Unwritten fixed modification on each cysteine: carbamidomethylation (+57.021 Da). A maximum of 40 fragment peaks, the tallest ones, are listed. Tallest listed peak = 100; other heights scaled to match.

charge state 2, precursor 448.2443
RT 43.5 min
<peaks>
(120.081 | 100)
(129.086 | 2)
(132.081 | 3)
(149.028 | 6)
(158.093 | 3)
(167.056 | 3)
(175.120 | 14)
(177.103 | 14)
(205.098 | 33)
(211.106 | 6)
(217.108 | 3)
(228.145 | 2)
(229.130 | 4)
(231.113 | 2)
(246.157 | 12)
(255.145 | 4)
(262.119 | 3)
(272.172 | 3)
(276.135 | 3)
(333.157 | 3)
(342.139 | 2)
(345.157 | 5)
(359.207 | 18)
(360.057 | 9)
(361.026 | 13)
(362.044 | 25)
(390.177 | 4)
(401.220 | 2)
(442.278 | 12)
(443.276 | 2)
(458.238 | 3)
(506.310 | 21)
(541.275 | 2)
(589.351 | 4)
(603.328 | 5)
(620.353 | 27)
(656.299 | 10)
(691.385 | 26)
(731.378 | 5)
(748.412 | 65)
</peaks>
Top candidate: FGANFIAR (confidence 99%)
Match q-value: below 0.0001
Source protein: DUF1330 domain-containing protein (BruAb1_2104, Q57AD3)
Protein positions: 32-39
Organism: Brucella abortus
Observed mass: 894.474 Da
Ions assigned: [(120.08, "imm(F)"), (158.09, "y1-17"), (175.12, "y1"), (177.10, "a2"), (205.10, "b2"), (229.13, "y2-17"), (246.16, "y2"), (262.12, "internal NF"), (276.14, "b3"), (333.16, "internal ANF"), (390.18, "b4"), (506.31, "y4"), (603.33, "y5-17"), (620.35, "y5"), (691.39, "y6"), (731.38, "y7-17"), (748.41, "y7")]
Looks chimeric with: ARPTDDPFGIPR/3 at m/z 447.90, with b2 228.15, y2 272.17, y4 442.28, b5 541.28, y5 589.35, b6 656.30

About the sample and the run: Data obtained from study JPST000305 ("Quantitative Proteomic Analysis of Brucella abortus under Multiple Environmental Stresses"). Origin (species): Brucella abortus. Experimental condition: strain: 104-M; material: cells. Protein digestion was performed with trypsin. The data come from Q Exactive.